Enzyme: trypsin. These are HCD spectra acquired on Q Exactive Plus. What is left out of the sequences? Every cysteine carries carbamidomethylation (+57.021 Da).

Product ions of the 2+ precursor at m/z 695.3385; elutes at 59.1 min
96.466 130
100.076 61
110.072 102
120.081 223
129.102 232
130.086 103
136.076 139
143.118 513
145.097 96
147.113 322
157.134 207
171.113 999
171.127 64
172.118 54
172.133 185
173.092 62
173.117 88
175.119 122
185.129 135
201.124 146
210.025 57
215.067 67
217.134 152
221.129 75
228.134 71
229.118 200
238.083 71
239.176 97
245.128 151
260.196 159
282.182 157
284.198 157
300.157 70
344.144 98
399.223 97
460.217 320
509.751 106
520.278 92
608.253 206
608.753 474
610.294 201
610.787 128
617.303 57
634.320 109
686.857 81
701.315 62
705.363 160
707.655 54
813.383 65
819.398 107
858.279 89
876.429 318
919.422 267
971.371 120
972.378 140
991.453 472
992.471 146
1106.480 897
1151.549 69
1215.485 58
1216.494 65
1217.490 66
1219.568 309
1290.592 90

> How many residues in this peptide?
It has 13 residues.

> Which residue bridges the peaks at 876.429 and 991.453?
The interval measures 115.024 and matches aspartate (D), residue mass 115.027.

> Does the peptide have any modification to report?
None to report.

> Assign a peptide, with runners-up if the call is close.
VAIDDGNANMELK
How sure: 99%

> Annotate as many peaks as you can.
129.102 y1-18, 130.086 y1-17, 143.118 a2, 147.113 y1, 157.134 internal-AI-28, 171.113 b2, 172.118 b2+i, 185.129 internal-AI, 201.124 internal-ID-28, 229.118 internal-ID, 260.196 y2, 284.198 b3, 300.157 internal-AID, 344.144 internal-IDD, 399.223 b4, 520.278 y4, 610.294 y11(2+), 617.303 y5-17, 634.320 y5, 705.363 y6, 819.398 y7, 876.429 y8, 991.453 y9, 1106.480 y10, 1219.568 y11, 1290.592 y12